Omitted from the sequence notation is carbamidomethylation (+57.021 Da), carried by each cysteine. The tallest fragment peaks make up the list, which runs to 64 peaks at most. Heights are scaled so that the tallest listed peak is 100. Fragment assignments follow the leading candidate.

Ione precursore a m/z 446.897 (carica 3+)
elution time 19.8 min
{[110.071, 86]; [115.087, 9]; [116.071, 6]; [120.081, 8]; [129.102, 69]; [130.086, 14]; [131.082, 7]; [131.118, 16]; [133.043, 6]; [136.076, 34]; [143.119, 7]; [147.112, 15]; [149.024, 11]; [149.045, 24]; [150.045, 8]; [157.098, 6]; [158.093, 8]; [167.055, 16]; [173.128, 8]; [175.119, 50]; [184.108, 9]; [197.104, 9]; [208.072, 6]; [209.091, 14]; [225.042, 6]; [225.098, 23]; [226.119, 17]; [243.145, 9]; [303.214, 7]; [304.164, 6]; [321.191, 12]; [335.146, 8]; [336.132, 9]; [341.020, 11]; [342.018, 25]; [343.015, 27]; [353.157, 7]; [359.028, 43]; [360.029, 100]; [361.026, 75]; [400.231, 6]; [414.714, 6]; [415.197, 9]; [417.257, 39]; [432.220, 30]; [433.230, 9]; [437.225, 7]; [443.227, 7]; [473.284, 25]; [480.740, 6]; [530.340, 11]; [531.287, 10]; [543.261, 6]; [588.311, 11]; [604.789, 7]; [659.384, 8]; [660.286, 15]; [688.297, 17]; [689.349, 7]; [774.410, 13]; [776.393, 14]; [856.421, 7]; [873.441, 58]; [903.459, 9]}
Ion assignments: y1 +R at 175.12 | y5 at 473.28 | y6 +D at 588.31 | y8 +ST at 776.39 | y9 +P at 873.44 | y9^2 at 437.23 | y1-NH3 at 158.09 | y9-NH3 at 856.42 | y12-NH3^2 at 604.79 | internal QSH-H2O at 335.15 | internal QSH at 353.16 | immonium H at 110.07
Best candidate: LQSHPSTDGGLAR - confident
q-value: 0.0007
Taxon: Homo sapiens

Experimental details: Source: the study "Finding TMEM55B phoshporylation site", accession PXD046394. Organism: Homo sapiens. Sample conditions: strain: U2OS; material: cells; genotype: TMEM55B wild type-GFP expression (adenovirus); extract: GFP pull-down, gel band, chymotrypsin digest. Acquisition details: instrument Orbitrap Fusion Lumos, fragmentation HCD.